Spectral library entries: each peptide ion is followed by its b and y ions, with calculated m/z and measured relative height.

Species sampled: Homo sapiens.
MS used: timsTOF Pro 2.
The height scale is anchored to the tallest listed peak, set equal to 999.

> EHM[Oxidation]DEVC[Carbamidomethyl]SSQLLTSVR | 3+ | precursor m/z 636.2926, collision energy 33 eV
361.219 257 y3+
462.267 677 y4+
529.171 649 b4+
575.351 570 y5+
658.214 733 b5+
666.763 696 b11++
688.435 523 y6+
689.853 518 y12++
757.282 999 b6+
816.494 448 y7+
903.526 654 y8+
917.313 612 b7+
990.558 859 y9+
1150.589 266 y10+
1219.435 182 b10+

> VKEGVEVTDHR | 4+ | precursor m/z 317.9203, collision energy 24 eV
312.178 999 y2+
414.235 492 b4+
528.253 891 y4+
627.321 953 y5+
756.363 522 y6+

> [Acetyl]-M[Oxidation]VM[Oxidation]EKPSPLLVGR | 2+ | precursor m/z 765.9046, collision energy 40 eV
289.122 746 b2+
331.209 464 y3+
436.157 761 b3+
444.293 542 y4+
565.200 412 b4+
654.430 735 y6+
741.462 56 y7+
838.515 999 y8+
877.379 483 b7+
966.609 487 y9+
1095.652 338 y10+
1200.600 163 b10+
1242.688 223 y11+
1299.669 256 b11+